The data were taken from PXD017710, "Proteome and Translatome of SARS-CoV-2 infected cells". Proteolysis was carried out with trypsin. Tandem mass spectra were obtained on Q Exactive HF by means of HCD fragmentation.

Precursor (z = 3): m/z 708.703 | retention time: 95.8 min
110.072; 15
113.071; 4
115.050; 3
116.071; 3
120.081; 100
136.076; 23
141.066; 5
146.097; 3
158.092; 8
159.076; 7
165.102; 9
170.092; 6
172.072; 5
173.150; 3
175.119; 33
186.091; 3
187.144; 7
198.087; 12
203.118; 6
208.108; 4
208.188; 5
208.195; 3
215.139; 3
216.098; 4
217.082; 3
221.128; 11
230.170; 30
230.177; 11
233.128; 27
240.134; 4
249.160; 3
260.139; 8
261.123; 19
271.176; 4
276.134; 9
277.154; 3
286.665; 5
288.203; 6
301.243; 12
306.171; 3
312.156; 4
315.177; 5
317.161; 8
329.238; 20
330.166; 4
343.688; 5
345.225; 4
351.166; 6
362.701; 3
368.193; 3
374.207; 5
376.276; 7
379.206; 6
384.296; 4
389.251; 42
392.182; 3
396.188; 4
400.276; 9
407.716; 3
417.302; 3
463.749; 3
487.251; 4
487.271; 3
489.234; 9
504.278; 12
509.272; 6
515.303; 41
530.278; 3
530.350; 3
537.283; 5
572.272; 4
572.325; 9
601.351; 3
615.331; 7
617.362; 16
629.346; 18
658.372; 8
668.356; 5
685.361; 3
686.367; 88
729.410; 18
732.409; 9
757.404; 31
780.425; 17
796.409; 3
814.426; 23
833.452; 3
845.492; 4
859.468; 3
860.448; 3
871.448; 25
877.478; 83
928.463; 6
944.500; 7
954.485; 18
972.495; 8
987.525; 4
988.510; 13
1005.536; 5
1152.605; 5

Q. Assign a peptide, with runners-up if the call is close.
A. (+229.16)-VADGGGAGGTFQPYLDTLR - 99%

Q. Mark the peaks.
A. 120.081: imm. F; 686.367: b6; 877.478: y7; 389.251: y3; 515.303: b3; 175.119: y1; 757.404: b7; 230.170: cleaved tag; 233.128: internal-PY-CO; 871.448: b9; 814.426: b8; 136.076: imm. Y; 329.238: b1; 261.123: internal-PY; 629.346: b5; 954.485: b10-H2O; 729.410: a7; 780.425: y6; 617.362: y5; 988.510: y8-NH3; 198.087: internal-GGT-H2O; 301.243: a1; 504.278: y4; 572.325: b4; 400.276: b2; 276.134: internal-FQ; 489.234: internal-PYLD; 972.495: b10; 658.372: a6; 158.092: y1-NH3; 187.144: internal-TL-CO; 944.500: a10; 159.076: internal-GT; 288.203: y2; 141.066: internal-GT-H2O; 1152.605: y9; 1005.536: y8; 668.356: b6-H2O; 374.207: internal-PYL; 172.072: internal-GGG; 271.176: y2-NH3; 216.098: internal-GGT; 330.166: internal-LDT; 312.156: internal-LDT-H2O; 987.525: y8-H2O; 487.251: y4-NH3; 859.468: y7-H2O; 392.182: internal-YLD; 217.082: internal-DT; 860.448: y7-NH3; 249.160: internal-YL-CO; 796.409: b8-H2O; 215.139: internal-TL; 115.050: internal-GG; 601.351: a5; 277.154: internal-YL

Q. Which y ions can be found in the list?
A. y1, y2, y3, y4, y5, y6, y7, y8 and y9.

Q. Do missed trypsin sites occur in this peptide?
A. No site was missed.

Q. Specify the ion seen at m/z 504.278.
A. m/z 504.278 is identified as y4, representing the last 4 residues (DTLR), charge 1+.

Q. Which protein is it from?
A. Signal recognition particle receptor subunit beta (SRPRB, Q9Y5M8), residues 9 to 27.